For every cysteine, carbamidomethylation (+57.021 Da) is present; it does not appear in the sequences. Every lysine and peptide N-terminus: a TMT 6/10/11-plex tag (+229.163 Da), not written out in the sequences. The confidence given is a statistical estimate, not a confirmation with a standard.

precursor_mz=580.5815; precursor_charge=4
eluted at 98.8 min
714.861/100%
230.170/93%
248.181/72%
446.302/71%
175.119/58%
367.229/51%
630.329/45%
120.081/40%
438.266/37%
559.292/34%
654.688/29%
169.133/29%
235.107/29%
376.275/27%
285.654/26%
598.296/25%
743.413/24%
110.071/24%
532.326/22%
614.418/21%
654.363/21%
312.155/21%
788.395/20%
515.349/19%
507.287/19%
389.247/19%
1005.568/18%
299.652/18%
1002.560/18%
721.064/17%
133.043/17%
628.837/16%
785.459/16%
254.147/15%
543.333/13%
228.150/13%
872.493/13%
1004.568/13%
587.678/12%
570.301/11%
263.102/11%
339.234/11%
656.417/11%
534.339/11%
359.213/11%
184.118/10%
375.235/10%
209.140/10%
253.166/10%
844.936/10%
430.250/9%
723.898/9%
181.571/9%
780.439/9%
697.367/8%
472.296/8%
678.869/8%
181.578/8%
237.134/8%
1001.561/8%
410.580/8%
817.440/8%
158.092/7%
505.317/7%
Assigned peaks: y1 at 376.275; y5^2 at 446.302; y7^2 at 532.326; y9^2 at 654.363; y13^3 at 587.678; b1 at 359.213; b2 at 430.250; b3 at 559.292; b4 at 630.329; b5 at 743.413; b9^2 at 628.837; b11^2 at 714.861; b12^2 at 788.395; b13^2 at 844.936; y2-17 at 515.349; y3-17 at 614.418; y10-17^2 at 723.898; y11-17^2 at 780.439; y13-17^2 at 872.493; F immonium at 120.081; whole tag at 230.170
Peptide candidates:
1. EAEALLREDGDFLVRK: 99%
Molecular formula: C97[13C]8H173N25[15N]2O31
Calculated mass: 2318.3000 Da
Precursor mass error: -1.3 ppm
Intensity explained: 45%
Backbone bonds with an ion: 11 of 15
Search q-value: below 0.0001
Protein: SHC-transforming protein 3 (Shc3, Q61120)
Taxon: Mus musculus
Order not fixed by the main ion series: L6-R7, E8-D9, G10-D11, V14-R15

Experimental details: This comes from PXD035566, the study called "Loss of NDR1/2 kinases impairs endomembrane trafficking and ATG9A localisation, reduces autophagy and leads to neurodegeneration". The material is from Mus musculus. Conditions of this sample: strain: C57BL/6J background; material: hippocampus; time: postnatal day 20; extract: total proteome (phospho-enrichment flow-through), high-pH reversed-phase fraction; tmt mix: 5 control and 5 Ndr1/2 double knockout hippocampi; fraction: high-pH fraction 4. The digestion used trypsin. How were the spectra acquired? On Orbitrap Eclipse, using HCD.